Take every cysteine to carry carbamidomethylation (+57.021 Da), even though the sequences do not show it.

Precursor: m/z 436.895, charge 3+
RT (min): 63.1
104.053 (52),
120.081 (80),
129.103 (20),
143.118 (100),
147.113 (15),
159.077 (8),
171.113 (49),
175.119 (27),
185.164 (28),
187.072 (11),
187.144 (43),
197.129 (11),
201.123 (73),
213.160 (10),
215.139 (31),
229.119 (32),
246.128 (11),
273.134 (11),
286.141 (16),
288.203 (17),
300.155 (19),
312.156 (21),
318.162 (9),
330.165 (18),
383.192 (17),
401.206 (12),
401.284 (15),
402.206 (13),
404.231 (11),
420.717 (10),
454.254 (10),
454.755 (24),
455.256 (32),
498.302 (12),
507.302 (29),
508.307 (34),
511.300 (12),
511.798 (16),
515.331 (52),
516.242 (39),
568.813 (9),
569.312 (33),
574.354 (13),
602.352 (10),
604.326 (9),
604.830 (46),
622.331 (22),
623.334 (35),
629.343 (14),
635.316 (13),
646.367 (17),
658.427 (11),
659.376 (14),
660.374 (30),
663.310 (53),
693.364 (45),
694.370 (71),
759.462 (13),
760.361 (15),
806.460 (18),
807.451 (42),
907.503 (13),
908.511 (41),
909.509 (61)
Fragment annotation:
175.119: y1 +R
288.203: y2 +I
401.284: y3 +L
515.331: y4 +N
646.367: y5 +M
516.242: b4
663.310: b5 +F
498.302: y4-NH3
629.343: y5-NH3
635.316: a5
104.053: M immonium
120.081: F immonium
Top candidate: TREEFMNLIR
How sure: 0.99
Other candidates: none close
Mods: none; Molecular formula: C56H93N17O17S; Calculated mass: 1307.6656 Da; Cleavages seen: 6 of 9; Neutral mass: 1307.663 Da; Stretches of unproven order: T1-E4
Another precursor seems to contribute: VADITLADFGRK, charge 3, m/z 435.91; its peaks: y1 147.113, b2 171.113, b3 286.141, y4 507.302, y5 622.331, y6 693.364, y8 907.503

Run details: Enzyme used for proteolysis: trypsin. Tandem mass spectra were obtained on Orbitrap Exploris 480 by means of HCD fragmentation.